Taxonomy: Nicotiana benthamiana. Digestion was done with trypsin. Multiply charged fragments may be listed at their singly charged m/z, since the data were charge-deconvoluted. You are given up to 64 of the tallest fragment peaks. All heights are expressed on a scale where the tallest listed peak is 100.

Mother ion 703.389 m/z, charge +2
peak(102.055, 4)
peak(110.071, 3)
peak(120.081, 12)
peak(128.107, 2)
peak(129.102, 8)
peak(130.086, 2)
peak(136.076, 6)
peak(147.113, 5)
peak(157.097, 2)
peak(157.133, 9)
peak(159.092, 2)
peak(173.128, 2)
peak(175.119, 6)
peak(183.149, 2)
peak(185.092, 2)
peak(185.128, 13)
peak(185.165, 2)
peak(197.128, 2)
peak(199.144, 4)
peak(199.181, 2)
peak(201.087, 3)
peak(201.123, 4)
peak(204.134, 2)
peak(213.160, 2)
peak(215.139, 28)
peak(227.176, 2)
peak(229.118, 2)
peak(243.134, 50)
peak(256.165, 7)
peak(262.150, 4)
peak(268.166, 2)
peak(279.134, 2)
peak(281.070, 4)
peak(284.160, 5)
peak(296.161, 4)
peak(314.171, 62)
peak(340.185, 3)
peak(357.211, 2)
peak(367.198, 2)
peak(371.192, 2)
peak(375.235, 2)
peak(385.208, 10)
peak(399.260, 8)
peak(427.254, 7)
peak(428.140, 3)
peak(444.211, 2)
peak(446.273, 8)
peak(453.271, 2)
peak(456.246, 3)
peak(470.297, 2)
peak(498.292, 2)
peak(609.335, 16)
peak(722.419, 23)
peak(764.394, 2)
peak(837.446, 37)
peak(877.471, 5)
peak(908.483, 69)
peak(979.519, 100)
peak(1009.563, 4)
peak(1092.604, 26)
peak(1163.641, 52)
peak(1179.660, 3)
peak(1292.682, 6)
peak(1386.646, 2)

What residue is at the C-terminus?
Arginine (R)

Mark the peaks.
175.119,y1
262.150,y2
375.235,y3
446.273,y4
609.335,y5
722.419,y6
837.446,y7
908.483,y8
979.519,y9
1092.604,y10
1163.641,y11
1292.682,y12
243.134,b2
314.171,b3
427.254,b4
498.292,b5
296.161,b3-H2O
215.139,a2
399.260,a4
470.297,a5
157.133,int AL-CO
173.128,int LS-CO
185.128,int AL
201.087,int EA
201.123,int LS
229.118,int DL
256.165,int ALA
371.192,int LAAD
385.208,int EALA
102.055,Imm-E
136.076,Imm-Y

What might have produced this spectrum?
#1 LEALAADLYALSR	almost certain

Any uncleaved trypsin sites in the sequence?
None.

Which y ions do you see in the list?
y1, y2, y3, y4, y5, y6, y7, y8, y9, y10, y11 and y12.

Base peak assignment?
m/z 979.519 is y9: the last 9 residues (AADLYALSR), charge 1+.

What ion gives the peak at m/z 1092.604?
Identity of m/z 1092.604: y10 - the last 10 residues (LAADLYALSR), charge 1+.